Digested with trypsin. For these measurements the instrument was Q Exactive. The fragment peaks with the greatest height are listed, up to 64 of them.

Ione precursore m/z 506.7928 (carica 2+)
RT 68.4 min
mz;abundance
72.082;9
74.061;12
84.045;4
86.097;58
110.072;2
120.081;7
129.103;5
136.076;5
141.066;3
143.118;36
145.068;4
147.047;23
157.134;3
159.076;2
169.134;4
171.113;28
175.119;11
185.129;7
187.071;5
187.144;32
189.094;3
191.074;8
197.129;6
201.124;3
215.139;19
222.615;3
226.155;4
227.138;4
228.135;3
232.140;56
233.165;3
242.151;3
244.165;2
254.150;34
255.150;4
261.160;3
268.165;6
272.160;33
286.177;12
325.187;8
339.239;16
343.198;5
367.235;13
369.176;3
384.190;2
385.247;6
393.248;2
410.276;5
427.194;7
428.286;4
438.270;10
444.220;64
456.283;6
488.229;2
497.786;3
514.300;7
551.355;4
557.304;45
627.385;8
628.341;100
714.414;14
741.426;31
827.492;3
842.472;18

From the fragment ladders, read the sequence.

The uncharged mass of the precursor at m/z 506.7928 (2+) is 1011.571 Da.

In the y series, reading runs from the C-terminus and begins at water plus a proton (19.018):
y1 175.119: +156.101 = R
y2 232.140: +57.021 = G
y4 444.220: +212.080 = possibly D + P
y5 557.304: +113.084 = L/I
y6 628.341: +71.037 = A
y7 741.426: +113.085 = L/I
y8 842.472: +101.046 = T
MH+ exceeds the last y ion by 170.11, corresponding to possibly A + V, or G + L/I

b ladder, starting at 1.007 for a proton, read from the N-terminus:
b2 171.113: +170.106 = possibly A + V, or G + L/I
b3 272.160: +101.047 = T
b4 385.247: +113.087 = L/I
b5 456.283: +71.036 = A

From these steps alone: [170.106 Da]TLAL[212.080 Da]GR. Mass does not tell L from I, so L stands for either.

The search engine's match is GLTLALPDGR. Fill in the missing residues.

- GL: calculated 170.106, observed 170.106
- PD: calculated 212.080, observed 212.080
Peptide mass: 1011.571 Da (calculated).

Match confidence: very high
Fragment ions:
175.119,y1
232.140,y2
444.220,y4
557.304,y5
628.341,y6
741.426,y7
842.472,y8
171.113,b2
272.160,b3
385.247,b4
456.283,b5
427.194,y4-NH3
254.150,b3-H2O
367.235,b4-H2O
438.270,b5-H2O
551.355,b6-H2O
143.118,a2
244.165,a3
428.286,a5
497.786,p-H2O 2+
157.134,internal LA-CO
185.129,internal LA
187.144,internal LT-CO
197.129,internal LT-H2O
215.139,internal LT
268.165,internal TLA-H2O
286.177,internal TLA
74.061,immonium T
86.097,immonium L/I